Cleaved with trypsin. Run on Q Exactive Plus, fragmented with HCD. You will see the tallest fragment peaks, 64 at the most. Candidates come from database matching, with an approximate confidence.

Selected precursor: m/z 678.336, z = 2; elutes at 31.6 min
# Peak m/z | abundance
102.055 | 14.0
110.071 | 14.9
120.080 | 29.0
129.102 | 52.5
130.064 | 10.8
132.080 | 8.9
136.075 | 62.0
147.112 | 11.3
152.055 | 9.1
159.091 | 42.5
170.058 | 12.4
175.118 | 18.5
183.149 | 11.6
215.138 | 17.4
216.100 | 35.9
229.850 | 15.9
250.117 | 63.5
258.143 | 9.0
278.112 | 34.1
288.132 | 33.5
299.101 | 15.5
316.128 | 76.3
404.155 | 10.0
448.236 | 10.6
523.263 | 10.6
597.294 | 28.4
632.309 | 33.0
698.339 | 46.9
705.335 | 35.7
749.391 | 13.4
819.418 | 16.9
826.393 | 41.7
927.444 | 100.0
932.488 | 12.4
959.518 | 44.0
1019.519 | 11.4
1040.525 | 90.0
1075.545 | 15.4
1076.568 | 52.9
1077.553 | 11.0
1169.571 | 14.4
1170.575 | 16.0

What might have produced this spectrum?
WEITQTSAYTR
Conf.: 0.99
Alternative assignments: -

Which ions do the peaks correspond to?
175.118 y1+ | 597.294 y5+ | 698.339 y6+ | 826.393 y7+ | 927.444 y8+ | 1040.525 y9+ | 1169.571 y10+ | 316.128 b2+ | 288.132 a2+ | 215.138 internal IT | 102.055 imm E | 136.075 imm Y | 159.091 imm W | 1170.575 y10+ M+1